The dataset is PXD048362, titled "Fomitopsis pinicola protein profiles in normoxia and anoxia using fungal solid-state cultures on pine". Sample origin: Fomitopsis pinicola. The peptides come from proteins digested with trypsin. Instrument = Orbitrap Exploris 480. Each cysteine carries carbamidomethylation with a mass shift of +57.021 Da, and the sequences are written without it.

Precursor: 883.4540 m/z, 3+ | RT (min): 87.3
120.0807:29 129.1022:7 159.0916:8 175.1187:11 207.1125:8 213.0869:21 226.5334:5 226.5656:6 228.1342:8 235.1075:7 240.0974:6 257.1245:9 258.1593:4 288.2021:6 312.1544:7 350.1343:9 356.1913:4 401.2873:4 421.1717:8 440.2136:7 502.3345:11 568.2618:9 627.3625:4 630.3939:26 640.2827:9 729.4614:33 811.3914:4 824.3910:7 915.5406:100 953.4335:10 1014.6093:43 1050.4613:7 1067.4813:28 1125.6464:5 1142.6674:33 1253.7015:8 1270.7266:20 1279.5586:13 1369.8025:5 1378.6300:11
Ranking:
- FSDAFKQENPDVQQVWVQTLLR	0.99
Elemental formula: C120H182N32O36
Monoisotopic mass: 2647.3395 Da
Mass error: +0.3 ppm
Protein: Glutamate decarboxylase (FOMPIDRAFT_1056929, S8ESI2)
Residues: 424-445
Observed mass: 2647.340 Da
Marked peaks:
120.0807 29 imm F
129.1022 7 unassigned
159.0916 8 imm W
175.1187 11 y1
207.1125 8 a2
213.0869 21 int(PD)
226.5334 5 unassigned
226.5656 6 unassigned
228.1342 8 int(VQ)
235.1075 7 b2
240.0974 6 unassigned
257.1245 9 int(QQ)
258.1593 4 unassigned
288.2021 6 y2
312.1544 7 int(PDV)
350.1343 9 b3
356.1913 4 int(VQQ)
401.2873 4 y3
421.1717 8 b4
440.2136 7 int(PDVQ)
502.3345 11 y4
568.2618 9 unassigned
627.3625 4 unassigned
630.3939 26 y5
640.2827 9 b11(2+)
729.4614 33 y6
811.3914 4 unassigned
824.3910 7 b7
915.5406 100 y7
953.4335 10 b8
1014.6093 43 y8
1050.4613 7 b9-NH3
1067.4813 28 b9
1125.6464 5 y9-NH3
1142.6674 33 y9
1253.7015 8 y10-NH3
1270.7266 20 y10
1279.5586 13 b11
1369.8025 5 y11
1378.6300 11 b12